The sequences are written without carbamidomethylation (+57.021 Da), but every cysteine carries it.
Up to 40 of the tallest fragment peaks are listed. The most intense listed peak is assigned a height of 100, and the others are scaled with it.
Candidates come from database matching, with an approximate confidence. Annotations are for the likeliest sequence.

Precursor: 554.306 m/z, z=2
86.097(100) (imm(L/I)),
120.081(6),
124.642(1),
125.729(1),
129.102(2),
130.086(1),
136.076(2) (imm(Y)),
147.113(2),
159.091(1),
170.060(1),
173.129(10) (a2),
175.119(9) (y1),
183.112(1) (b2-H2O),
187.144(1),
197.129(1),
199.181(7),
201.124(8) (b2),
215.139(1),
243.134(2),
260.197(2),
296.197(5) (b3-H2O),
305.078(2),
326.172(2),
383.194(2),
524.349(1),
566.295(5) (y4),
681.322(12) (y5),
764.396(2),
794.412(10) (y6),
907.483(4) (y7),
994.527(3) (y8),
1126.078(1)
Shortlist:
#1 ISIIDLYDR (0.99)
Elemental formula: C50H82N12O16 | Monoisotopic mass: 1106.5972 Da | Matched intensity: 80% | From protein: TATA-binding protein interacting (TIP20) domain-containing protein (SMACR_07972, A0A8S8ZMD9) | Position in protein: 1204-1212 | Organism: Sordaria macrospora | Order not shown by the fragments: L6-D8

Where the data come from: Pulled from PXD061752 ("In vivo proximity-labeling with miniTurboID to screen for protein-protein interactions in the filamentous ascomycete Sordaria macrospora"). Sample origin: Sordaria macrospora. Proximity labeling (BioID) with a smaller miniTurboID biotin ligase was tested in the filamentous fungus Sordaria macrospora, using the STRIPAK interactor SCI1 as bait. Strains expressing SCI1-TurboID, SCI1-miniTurboID (complementing a sci1 deletion) or free TurboID (control) were grown in three biological replicates, and biotinylated proteins were enriched and identified by label-free LC-MS. Conditions of this sample: material: mycelium, biotin affinity-enriched proteins; medium: Biomalt maize medium. Enzyme used for proteolysis: trypsin. The peptides were measured on Q Exactive HF. These are deconvoluted peaks, so an ion of higher charge, the precursor included, can appear at its 1+ m/z.